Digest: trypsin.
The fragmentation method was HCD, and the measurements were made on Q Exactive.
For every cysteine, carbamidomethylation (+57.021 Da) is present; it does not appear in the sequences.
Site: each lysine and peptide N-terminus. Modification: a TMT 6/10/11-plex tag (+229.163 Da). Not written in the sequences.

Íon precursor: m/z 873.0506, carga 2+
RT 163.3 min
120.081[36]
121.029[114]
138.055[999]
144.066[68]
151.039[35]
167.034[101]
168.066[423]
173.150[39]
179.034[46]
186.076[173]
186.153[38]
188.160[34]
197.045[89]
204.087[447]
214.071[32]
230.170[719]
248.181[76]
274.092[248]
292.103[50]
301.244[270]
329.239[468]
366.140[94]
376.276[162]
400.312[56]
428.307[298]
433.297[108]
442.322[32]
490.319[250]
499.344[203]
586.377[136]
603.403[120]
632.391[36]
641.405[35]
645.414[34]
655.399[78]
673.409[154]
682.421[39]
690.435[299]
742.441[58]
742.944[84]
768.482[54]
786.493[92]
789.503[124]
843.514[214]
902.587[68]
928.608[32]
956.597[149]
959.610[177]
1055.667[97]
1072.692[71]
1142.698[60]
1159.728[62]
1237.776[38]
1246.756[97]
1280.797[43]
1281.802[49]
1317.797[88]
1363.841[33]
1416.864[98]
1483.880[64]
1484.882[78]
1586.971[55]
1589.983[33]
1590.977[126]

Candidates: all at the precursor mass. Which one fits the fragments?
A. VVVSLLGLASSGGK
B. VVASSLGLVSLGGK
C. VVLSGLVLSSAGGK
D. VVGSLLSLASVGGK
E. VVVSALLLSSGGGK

Best fit: B

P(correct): 99%
Marked peaks:
376.276 → y1
433.297 → y2
490.319 → y3
603.403 → y4
690.435 → y5
789.503 → y6
902.587 → y7
959.610 → y8
1072.692 → y9
1159.728 → y10
1246.756 → y11
1317.797 → y12
1416.864 → y13
329.239 → b1
428.307 → b2
499.344 → b3
586.377 → b4
673.409 → b5
786.493 → b6
843.514 → b7
956.597 → b8
1055.667 → b9
1142.698 → b10
655.399 → b5-H2O
768.482 → b6-H2O
1237.776 → b11-H2O
301.244 → a1
400.312 → a2
645.414 → a5
928.608 → a8
230.170 → tag ion